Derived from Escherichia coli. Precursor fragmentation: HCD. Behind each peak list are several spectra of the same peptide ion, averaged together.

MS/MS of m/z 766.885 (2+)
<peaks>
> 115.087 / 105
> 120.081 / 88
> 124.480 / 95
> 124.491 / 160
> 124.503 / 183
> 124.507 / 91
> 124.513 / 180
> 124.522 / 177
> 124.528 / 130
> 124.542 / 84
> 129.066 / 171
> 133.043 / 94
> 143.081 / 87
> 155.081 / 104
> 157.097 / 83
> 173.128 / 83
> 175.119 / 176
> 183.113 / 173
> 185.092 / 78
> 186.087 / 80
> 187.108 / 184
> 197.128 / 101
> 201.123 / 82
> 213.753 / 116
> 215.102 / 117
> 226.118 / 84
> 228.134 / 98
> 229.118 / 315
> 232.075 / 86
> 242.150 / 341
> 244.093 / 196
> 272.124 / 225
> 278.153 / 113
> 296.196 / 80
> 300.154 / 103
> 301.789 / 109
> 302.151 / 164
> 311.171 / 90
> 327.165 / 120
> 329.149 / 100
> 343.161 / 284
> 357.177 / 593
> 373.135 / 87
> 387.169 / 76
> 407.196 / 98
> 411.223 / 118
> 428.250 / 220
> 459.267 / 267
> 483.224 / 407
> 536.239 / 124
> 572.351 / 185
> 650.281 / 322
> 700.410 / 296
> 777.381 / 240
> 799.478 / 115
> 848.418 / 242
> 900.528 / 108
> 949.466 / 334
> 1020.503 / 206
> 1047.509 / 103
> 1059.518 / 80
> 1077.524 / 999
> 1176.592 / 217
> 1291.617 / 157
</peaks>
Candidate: GALDVGATAI[+14.0157]NEEMK
Confidence in the match: 0.99
Modifications: methylation on I10
Chemical formula: C64H109N17O24S
Theoretical neutral mass: 1531.7552 Da
Intensity explained: 45%
Bond coverage: 12 of 14
Protein: NADP-dependent malic enzyme (maeB, P76558)
Position in protein: 330-344
Species: Escherichia coli
Fragment assignments: y2 278.153; y3 407.196; y4 536.239; y5 650.281; y6 777.381; y7 848.418; y8 949.466; y9 1020.503; y10 1077.524; y11 1176.592; y12 1291.617; b2 129.066; b3 242.150; b4 357.177; y10-H2O 1059.518; int VGA 228.134; int DVG 272.124; int ALD 300.154; int DVGA 343.161; int NEE 373.135